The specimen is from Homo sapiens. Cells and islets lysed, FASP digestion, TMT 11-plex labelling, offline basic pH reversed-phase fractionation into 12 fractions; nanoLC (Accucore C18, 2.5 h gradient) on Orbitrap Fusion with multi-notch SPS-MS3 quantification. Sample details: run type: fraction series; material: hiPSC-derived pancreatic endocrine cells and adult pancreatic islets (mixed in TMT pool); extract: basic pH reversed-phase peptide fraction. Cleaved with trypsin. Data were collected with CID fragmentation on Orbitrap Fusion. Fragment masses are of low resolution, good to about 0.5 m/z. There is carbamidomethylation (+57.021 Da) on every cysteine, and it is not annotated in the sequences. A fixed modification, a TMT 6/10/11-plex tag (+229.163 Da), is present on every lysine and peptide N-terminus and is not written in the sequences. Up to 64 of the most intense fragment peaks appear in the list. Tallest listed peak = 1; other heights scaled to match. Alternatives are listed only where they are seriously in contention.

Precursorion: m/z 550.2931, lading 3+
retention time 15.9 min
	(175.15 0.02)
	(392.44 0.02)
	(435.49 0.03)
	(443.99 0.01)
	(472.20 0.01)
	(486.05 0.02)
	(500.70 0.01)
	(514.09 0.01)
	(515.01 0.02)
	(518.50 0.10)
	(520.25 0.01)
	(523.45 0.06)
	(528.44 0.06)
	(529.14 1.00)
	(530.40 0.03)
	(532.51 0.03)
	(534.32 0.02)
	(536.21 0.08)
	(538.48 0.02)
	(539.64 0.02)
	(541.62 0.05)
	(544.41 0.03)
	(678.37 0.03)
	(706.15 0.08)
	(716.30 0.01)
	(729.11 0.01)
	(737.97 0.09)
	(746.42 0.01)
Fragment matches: 532.51 = y4, 435.49 = b5 2+, 737.97 = b10 2+, 544.41 = parent-H2O 3+
Match: RQILETM(+15.99)QNDR (confidence 90%)
PTMs: oxidation on M7; Chemical formula: C64[13C]4H118N21[15N]O23S; Monoisotopic mass: 1647.8565 Da; Mass error: +0.6 ppm; Matched intensity: 10%; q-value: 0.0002; Protein match: Golgin subfamily A member 2 (GOLGA2, Q08379); Protein positions: 522-532; Order not shown by the fragments: R1-E5, T6-M7, Q8-D10